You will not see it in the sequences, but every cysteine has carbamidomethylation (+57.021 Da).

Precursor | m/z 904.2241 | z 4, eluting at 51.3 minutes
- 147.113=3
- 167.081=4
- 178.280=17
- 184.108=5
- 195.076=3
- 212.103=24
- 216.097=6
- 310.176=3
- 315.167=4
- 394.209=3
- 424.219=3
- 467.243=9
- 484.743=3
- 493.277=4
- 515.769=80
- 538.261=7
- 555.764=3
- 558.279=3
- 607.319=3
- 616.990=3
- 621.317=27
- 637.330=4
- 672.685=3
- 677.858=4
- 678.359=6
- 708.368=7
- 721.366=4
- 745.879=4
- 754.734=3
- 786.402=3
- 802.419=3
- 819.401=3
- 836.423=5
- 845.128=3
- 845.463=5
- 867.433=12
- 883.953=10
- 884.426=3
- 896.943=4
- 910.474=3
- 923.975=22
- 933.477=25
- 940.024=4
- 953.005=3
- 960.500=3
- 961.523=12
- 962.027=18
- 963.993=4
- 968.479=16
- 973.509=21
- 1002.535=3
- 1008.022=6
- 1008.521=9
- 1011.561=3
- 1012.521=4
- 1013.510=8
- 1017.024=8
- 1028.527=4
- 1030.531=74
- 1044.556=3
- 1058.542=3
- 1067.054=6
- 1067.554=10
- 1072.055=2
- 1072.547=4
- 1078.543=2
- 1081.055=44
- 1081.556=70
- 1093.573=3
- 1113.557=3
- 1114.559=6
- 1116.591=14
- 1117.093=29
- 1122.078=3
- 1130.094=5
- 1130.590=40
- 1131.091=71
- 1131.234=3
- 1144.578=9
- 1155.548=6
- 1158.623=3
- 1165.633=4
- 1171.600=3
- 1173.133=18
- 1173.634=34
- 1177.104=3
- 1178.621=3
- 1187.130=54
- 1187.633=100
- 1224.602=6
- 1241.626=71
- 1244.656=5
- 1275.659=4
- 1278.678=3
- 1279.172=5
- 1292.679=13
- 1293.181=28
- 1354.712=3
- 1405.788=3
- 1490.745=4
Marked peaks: y1 at 147.113 | b2-H2O at 167.081 | PN-CO internal at 184.108 | PN internal at 212.103 | SQ internal at 216.097 | y2 at 310.176 | VSQ internal at 315.167 | PPQA internal at 394.209 | y3 at 424.219 | y8++ at 467.243 | b9++ at 484.743 | PPQAV internal at 493.277 | y9++ at 515.769 | y4 at 538.261 | b10++ at 558.279 | PPQAVN internal at 607.319 | y11++ at 621.317 | y5 at 637.330 | y12++ at 677.858 | b18+++ at 678.359 | y6 at 708.368 | y7-NH3 at 819.401 | y7 at 836.423 | b15++ at 867.433 | b16++ at 923.975 | y8 at 933.477 | b9 at 968.479 | b17++ at 973.509 | b18-H2O++ at 1008.022 | b18-NH3++ at 1008.521 | y9-NH3 at 1013.510 | b18++ at 1017.024 | y9 at 1030.531 | b19-H2O++ at 1072.055 | b19-NH3++ at 1072.547 | b19++ at 1081.055 | b19++ isotope at 1081.556 | b20-NH3++ at 1122.078 | b20++ at 1130.590 | b20++ isotope at 1131.091 | y10 at 1144.578 | b11-NH3 at 1155.548 | b21-NH3++ at 1178.621 | b21++ at 1187.130 | b21++ isotope at 1187.633 | y11-NH3 at 1224.602 | y11 at 1241.626 | b23++ at 1292.679 | b23++ isotope at 1293.181 | y12 at 1354.712
Top hit: SPRSPQLSDFGLERYIVSQVLPNPPQAVNNYK [high, 99%]
Monoisotopic mass: 3612.8689 Da
Precursor error: -0.4 ppm
Bonds covered: 19 of 31
Protein match: Spindle and kinetochore-associated protein 3 (SKA3, Q8IX90)
Residues: 152-183
Taxon: Homo sapiens
Stretches of unproven order: S1-D9, G11-Y15

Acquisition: The study covers Homo sapiens and Mus musculus. Sample details: genotype: JMJD5 catalytically dead mutant. The proteins had been digested by trypsin. These are HCD spectra acquired on Orbitrap Fusion Lumos.